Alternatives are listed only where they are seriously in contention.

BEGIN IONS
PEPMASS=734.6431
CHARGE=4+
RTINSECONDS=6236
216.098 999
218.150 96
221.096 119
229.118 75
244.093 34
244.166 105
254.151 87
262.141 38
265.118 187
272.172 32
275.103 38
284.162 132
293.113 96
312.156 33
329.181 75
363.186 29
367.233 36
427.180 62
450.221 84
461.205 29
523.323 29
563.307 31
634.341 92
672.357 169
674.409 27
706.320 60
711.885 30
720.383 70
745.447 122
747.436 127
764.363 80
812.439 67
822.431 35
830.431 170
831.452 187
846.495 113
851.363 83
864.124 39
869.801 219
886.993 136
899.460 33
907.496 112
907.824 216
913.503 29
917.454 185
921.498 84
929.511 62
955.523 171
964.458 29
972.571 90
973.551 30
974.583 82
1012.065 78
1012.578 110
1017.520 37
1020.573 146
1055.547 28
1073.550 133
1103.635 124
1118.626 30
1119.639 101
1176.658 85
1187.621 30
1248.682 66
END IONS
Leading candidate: TNIDGAQNVIHGAITNNVEKVIALSTDK, near certain, 99%
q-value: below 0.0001
Protein's organism: Paracoccus denitrificans
Observed mass: 2934.543 Da
Order not fixed by the main ion series: T1-N2, A6-Q7, N8-V9, G12-V18, D27-K28
Fragment ions: 216.10 (b2), 869.80 (y25+++), 907.82 (y26+++ 13C), 831.45 (y24+++), 955.52 (y18++), 886.99 (y17++), 747.44 (y7), 1103.64 (y10), 846.50 (y8), 907.50 (y26+++), 634.34 (y6), 450.22 (y4), 974.58 (y9), 1012.07 (y19++), 329.18 (b3), 229.12 (internal-ID), 812.44 (y23+++), 427.18 (b4-NH3), 262.14 (y2), 244.09 (internal-DGA), 312.16 (b3-NH3), 563.31 (y5), 1118.63 (y21++), 363.19 (y3)
Probably co-isolated: EYVSWVPGVLGVSGTPEEVAK, 3+, precursor 735.05. Ions: 218.15 (y2), 293.11 (b2), 672.36 (y6), 764.36 (b6), 830.43 (y8), 917.45 (y9), 1073.55 (y11)

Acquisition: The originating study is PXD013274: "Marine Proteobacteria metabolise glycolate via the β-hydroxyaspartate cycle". The sample originates from Paracoccus denitrificans PD1222. Conditions of this sample: strain: PD1222; material: cells; time: mid-exponential phase; extract: SDS lysate, tryptic peptides (SP3). Digestion protease: trypsin. Acquisition instrument: Q Exactive.